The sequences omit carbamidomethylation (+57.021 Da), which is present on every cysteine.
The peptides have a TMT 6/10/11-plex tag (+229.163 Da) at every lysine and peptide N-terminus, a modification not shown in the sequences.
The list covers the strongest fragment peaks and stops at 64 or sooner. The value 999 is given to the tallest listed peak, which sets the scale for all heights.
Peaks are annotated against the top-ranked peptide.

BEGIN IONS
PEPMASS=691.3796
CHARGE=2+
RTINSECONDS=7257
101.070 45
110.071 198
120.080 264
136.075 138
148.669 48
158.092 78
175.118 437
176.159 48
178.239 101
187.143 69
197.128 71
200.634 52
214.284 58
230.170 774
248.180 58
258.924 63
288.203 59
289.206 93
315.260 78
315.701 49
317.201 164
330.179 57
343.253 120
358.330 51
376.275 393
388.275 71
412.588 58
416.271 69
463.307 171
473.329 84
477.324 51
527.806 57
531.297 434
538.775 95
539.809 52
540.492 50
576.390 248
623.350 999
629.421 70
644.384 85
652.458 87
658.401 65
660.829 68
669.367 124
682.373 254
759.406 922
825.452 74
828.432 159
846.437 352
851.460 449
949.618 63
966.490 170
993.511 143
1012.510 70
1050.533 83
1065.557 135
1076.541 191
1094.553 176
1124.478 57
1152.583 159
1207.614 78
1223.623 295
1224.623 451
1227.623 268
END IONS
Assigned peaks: 120.080: imm(F) | 158.092: y1-NH3 | 175.118: y1 | 230.170: whole tag | 288.203: y2 | 289.206: a1 | 317.201: b1 | 388.275: a2 | 416.271: b2 | 531.297: b3 | 623.350: y5 | 644.384: b4 | 682.373: p-H2O++ | 759.406: b5 | 828.432: b6-H2O | 846.437: b6 | 851.460: y7 | 966.490: y8 | 993.511: b7 | 1065.557: y9 | 1076.541: b8-H2O | 1094.553: b8
Peptide candidates: {"SVDLDSFTIR": "99%"}
Theoretical neutral mass: 1380.7452 Da; Precursor error: -0.4 ppm; Backbone bonds with an ion: 9 of 9; Species: Felis catus; Observed mass: 1380.745 Da; Residues the ladder does not order: none

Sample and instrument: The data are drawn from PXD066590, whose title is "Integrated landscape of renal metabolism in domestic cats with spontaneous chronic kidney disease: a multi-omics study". Sample: Felis catus. The sample: material: kidney cortex. The protein sample was treated with trypsin for digestion. The spectra were recorded on Orbitrap Fusion Lumos.